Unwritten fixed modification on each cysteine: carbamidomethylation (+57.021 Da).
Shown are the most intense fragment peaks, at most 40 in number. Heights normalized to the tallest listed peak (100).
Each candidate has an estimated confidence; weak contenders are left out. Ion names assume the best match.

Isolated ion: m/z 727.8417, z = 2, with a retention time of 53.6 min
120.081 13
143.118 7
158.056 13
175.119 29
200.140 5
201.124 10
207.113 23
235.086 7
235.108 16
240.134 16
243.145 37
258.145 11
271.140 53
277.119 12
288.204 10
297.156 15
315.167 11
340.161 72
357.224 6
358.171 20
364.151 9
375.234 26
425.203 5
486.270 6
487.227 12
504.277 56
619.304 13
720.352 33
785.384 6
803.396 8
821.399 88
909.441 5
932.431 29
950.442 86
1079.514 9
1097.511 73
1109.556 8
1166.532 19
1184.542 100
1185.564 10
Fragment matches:
  175.119 y1
  288.204 y2
  375.234 y3
  504.277 y4
  619.304 y5
  720.352 y6
  821.399 y7
  950.442 y8
  1097.511 y9
  1184.542 y10
  158.056 b2
  271.140 b3
  358.171 b4
  357.224 y3-H2O
  486.270 y4-H2O
  803.396 y7-H2O
  932.431 y8-H2O
  1166.532 y10-H2O
  340.161 b4-H2O
  487.227 b5-H2O
  243.145 a3
  201.124 internal-LS
  207.113 internal-SF-CO
  235.108 internal-SF
  240.134 internal-GLS-H2O
  258.145 internal-GLS
  277.119 internal-FE
  364.151 internal-SFE
  120.081 immonium F
Best candidate: (+43.01)-GGLSFETTDESLR
Estimated confidence: 0.99
PTMs: carbamylation on the N-terminus
Monoisotopic mass: 1453.6685 Da
Precursor mass error: +0.2 ppm
Intensity explained: 91%
Bonds covered: 11 of 12
Neutral mass: 1453.669 Da
Stretches of unproven order: G1-G2

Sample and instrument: The biological source of the sample is Homo sapiens. The sample: clinical group: histologically normal; time: adult; material: monocytes; extract: basic reversed-phase peptide fractionation; method: basic reversed-phase fractionation, LTQ Orbitrap Elite; fraction: 22. Frag. method: HCD.